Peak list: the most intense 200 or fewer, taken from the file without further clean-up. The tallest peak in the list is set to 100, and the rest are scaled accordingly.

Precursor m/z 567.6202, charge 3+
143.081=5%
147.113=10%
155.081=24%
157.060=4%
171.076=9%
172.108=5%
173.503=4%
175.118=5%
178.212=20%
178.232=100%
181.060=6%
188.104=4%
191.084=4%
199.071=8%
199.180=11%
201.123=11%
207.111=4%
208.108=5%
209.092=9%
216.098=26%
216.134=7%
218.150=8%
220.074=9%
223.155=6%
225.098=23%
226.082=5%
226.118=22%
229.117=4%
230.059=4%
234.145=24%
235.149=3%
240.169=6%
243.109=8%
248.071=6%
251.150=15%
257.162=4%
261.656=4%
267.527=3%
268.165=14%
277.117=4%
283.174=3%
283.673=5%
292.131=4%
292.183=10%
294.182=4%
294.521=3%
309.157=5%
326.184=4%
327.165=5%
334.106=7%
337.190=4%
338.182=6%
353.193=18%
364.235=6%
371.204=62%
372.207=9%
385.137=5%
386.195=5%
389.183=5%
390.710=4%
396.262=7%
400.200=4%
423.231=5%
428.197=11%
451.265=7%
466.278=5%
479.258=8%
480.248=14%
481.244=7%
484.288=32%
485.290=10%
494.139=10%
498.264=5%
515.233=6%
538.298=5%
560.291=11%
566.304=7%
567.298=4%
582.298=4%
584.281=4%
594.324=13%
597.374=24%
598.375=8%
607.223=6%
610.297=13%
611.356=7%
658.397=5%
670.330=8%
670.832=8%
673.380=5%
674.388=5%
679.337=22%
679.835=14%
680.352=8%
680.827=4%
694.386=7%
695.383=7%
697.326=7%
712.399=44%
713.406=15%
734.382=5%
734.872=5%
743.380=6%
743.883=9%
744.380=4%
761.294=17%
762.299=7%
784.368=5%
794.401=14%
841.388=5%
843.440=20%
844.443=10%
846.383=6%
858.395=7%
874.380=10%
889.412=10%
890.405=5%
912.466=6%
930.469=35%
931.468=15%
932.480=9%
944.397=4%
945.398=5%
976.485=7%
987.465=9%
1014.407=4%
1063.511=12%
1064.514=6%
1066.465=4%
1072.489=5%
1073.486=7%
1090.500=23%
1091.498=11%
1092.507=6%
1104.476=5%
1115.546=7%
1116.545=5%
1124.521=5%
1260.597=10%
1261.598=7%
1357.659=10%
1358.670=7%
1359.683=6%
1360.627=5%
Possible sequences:
1. TNKPGIC(cam)SMDILHSK (prob. 99%)
Mods: carbamidomethylation on C7 | Monoisotopic mass: 1699.8386 Da | Precursor mass error: +0.1 ppm | Bonds covered: 13 of 14 | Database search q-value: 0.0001
What each peak is: 147.113 [y1], 155.081 [internal PG], 188.104 [a2], 199.071 [b2-NH3], 201.123 [internal DI-CO], 216.098 [b2], 216.134 [y2-H2O], 220.074 [internal C(cam)S-CO], 223.155 [internal LH-CO], 225.098 [internal HS], 229.117 [internal DI], 230.059 [internal C(cam)S-H2O], 234.145 [y2], 235.149 [y2 isotope], 248.071 [internal C(cam)S], 251.150 [internal LH], 268.165 [internal PGI], 283.174 [internal KPG], 326.184 [b3-H2O], 327.165 [b3-NH3], 334.106 [internal SMD], 338.182 [internal LHS], 353.193 [y3-H2O], 364.235 [internal ILH], 371.204 [y3], 372.207 [y3 isotope], 386.195 [b7++], 396.262 [internal KPGI], 423.231 [b4-H2O], 428.197 [internal PGIC(cam)], 451.265 [internal ILHS], 466.278 [y4-H2O], 479.258 [internal DILH], 481.244 [b5-NH3], 484.288 [y4], 485.290 [y4 isotope], 494.139 [internal C(cam)SMD], 498.264 [b5], 594.324 [b6-NH3], 597.374 [y5], 598.375 [y5 isotope], 611.356 [b6], 670.330 [y12-H2O++], 670.832 [y12-H2O++ isotope], 679.337 [y12++], 679.835 [y12++ isotope], 694.386 [y6-H2O], 712.399 [y6], 713.406 [y6 isotope], 734.382 [y13-H2O++], 734.872 [y13-NH3++], 743.380 [y13++], 743.883 [y13++ isotope], 744.380 [y13++ 2nd isotope], 841.388 [b8-NH3], 843.440 [y7], 844.443 [y7 isotope], 912.466 [y8-H2O], 930.469 [y8], 931.468 [y8 isotope], 932.480 [y8 2nd isotope], 1072.489 [y9-H2O], 1090.500 [y9], 1091.498 [y9 isotope], 1092.507 [y9 2nd isotope], 1104.476 [b10], 1260.597 [y11], 1261.598 [y11 isotope], 1357.659 [y12], 1358.670 [y12 isotope], 1359.683 [y12 2nd isotope]

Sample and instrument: Biological source: Arabidopsis thaliana. Sample details: strain: Col-0; method: IP-MS, 140 min gradient, Orbitrap. The digest was prepared with trypsin. Fragmentation by HCD.